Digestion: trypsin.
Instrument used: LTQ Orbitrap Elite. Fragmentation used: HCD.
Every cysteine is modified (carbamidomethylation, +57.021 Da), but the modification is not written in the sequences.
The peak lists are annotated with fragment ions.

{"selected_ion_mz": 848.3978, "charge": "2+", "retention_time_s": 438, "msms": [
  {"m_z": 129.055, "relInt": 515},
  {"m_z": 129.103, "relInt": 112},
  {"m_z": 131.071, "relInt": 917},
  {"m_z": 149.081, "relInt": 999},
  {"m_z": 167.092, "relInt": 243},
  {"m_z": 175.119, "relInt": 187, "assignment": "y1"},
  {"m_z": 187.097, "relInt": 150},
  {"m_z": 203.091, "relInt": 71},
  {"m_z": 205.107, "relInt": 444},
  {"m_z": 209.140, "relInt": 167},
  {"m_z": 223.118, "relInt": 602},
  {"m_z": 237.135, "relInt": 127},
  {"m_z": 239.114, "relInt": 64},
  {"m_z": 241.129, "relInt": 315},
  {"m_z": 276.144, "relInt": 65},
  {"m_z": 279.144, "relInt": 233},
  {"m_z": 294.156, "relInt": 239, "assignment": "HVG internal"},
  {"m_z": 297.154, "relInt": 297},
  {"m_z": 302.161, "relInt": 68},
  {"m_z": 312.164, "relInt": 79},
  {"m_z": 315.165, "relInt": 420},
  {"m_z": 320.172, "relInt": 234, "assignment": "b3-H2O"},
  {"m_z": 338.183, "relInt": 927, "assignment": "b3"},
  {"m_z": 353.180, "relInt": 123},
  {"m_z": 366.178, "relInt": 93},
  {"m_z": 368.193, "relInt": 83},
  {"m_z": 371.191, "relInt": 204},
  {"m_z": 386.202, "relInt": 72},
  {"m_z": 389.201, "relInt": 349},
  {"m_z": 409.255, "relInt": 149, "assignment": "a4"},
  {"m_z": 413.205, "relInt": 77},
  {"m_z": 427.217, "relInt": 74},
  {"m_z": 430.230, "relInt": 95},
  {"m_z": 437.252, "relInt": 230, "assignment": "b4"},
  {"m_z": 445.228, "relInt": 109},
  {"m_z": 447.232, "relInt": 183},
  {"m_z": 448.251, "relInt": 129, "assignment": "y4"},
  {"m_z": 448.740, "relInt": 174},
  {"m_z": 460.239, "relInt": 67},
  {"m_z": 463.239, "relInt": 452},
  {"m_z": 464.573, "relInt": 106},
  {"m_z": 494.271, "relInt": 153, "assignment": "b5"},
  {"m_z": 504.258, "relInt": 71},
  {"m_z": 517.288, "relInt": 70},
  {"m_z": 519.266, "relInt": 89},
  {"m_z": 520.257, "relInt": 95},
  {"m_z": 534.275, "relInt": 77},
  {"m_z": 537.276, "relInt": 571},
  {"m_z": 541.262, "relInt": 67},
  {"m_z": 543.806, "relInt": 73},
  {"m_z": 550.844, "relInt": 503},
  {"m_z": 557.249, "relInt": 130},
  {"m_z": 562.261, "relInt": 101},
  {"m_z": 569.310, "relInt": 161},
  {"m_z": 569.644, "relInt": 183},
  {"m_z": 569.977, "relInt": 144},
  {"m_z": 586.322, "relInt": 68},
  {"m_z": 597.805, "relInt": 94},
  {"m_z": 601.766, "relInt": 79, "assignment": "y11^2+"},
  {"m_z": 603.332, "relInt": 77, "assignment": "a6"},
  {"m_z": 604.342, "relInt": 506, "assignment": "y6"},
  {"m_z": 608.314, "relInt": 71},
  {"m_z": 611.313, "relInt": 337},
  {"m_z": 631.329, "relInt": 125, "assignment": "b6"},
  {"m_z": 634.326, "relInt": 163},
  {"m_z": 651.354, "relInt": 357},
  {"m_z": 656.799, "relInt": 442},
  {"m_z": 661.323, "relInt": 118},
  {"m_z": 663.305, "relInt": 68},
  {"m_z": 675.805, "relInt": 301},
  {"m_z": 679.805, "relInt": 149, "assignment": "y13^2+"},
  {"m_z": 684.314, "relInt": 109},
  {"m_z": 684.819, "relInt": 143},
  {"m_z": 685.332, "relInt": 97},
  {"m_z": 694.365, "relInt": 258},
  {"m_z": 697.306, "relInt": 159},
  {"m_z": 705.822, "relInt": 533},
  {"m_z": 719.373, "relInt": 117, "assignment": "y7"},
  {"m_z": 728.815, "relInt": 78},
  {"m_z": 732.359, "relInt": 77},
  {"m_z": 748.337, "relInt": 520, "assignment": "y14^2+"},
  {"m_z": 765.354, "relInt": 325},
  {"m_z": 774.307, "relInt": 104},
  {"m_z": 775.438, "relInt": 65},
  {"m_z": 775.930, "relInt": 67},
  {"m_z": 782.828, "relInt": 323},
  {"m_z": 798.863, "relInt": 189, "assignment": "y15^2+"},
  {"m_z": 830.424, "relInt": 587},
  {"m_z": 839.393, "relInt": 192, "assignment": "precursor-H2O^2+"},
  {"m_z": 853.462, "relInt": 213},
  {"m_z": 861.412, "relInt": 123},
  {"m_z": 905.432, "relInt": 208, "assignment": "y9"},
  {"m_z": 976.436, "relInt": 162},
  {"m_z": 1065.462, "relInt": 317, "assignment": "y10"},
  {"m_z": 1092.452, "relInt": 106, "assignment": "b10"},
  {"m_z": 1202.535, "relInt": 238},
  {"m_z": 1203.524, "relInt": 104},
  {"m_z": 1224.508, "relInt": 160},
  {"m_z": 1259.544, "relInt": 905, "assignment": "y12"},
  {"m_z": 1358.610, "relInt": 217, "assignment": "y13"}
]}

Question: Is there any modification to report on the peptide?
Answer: No, none to report.

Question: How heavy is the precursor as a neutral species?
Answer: 1694.781 Da, found by subtracting 1.00728 from the m/z and multiplying the difference by 2.

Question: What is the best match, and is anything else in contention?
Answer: VTHVGHCGEDGVTATR - 99%

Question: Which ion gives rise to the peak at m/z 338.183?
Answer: The peak at m/z 338.183 comes from b3, that is, the first 3 residues (VTH), charge 1+.

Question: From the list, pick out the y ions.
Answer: y1, y4, y6, y7, y9, y10, y11, y12, y13, y14 and y15.